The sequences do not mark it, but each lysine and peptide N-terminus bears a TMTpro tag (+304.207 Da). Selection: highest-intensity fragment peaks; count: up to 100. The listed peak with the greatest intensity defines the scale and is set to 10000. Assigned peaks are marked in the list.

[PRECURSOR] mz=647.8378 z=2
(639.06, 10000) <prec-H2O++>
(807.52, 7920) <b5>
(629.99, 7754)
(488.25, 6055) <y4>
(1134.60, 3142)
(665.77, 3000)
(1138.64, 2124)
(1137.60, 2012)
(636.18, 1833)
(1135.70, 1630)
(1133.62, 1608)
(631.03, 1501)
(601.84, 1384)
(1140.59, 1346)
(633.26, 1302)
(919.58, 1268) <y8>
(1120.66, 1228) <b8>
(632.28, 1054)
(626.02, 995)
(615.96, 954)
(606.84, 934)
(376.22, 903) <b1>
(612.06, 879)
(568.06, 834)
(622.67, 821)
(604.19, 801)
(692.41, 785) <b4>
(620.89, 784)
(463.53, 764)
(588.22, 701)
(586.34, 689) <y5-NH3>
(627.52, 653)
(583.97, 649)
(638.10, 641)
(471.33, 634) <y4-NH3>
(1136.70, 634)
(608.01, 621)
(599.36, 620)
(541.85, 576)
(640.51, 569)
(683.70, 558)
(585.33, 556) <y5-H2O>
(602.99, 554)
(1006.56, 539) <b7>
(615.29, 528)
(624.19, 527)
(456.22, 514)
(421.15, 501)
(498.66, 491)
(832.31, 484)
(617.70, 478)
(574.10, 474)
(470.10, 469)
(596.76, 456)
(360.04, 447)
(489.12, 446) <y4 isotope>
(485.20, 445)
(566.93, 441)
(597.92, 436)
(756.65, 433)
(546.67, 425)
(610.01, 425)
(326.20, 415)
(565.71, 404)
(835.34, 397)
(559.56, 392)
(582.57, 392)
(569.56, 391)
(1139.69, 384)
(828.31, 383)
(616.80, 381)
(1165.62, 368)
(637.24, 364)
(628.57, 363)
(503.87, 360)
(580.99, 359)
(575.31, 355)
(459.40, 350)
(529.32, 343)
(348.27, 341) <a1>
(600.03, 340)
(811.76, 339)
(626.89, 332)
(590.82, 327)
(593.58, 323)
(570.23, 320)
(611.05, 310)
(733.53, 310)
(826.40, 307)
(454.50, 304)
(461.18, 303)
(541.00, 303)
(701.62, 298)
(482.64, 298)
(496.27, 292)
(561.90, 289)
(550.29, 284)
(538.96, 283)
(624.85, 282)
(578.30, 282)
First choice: ASTQDQANR
Confidence: high, 98%
Precursor mass error: +1.0 ppm; Intensity explained: 33%; Cleavages seen: 5 of 8; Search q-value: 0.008; From protein: Guanine nucleotide-binding protein-like 3 homolog (Ns1, Q8MT06); Precursor neutral mass: 1293.661 Da

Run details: The biological material was derived from Drosophila melanogaster. The sample: material: larval brain; extract: streptavidin pull-down of biotinylated proteins. Proteolysis: trypsin. Instrument: Orbitrap Fusion Lumos, CID. MS2 resolution: low (0.5 m/z tolerance).